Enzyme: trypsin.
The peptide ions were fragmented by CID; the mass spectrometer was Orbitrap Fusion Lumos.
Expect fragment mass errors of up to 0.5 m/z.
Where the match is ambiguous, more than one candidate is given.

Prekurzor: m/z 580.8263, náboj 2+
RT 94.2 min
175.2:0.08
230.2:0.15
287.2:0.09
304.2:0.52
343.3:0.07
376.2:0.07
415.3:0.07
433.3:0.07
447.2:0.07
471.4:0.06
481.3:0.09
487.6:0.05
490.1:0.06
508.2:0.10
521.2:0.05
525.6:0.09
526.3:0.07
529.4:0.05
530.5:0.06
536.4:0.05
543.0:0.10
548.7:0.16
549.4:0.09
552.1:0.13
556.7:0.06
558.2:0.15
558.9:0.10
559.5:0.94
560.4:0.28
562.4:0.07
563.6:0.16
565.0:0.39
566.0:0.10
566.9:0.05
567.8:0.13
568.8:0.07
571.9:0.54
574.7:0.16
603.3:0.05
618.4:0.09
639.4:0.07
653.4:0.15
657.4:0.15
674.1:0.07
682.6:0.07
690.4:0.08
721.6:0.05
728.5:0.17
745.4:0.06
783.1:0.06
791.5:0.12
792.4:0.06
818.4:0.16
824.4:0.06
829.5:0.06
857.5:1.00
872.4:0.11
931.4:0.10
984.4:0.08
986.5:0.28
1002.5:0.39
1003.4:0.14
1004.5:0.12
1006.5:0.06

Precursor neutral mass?
That works out to 1159.638 Da: (m/z − 1.00728) × 2.

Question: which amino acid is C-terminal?
Arginine (R).

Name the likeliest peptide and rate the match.
[+229.1629]-LQSVAEER (prob. 0.99)

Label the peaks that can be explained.
| m/z | ion |
|---|---|
| 175.2 | y1 |
| 304.2 | y2 |
| 433.3 | y3 |
| 603.3 | y5 |
| 690.4 | y6 |
| 818.4 | y7 |
| 343.3 | b1 |
| 471.4 | b2 |
| 558.2 | b3 |
| 657.4 | b4 |
| 728.5 | b5 |
| 857.5 | b6 |
| 986.5 | b7 |
| 287.2 | y2-NH3 |
| 639.4 | b4-H2O |
| 530.5 | a3 |
| 829.5 | a6 |
| 571.9 | precursor-H2O 2+ |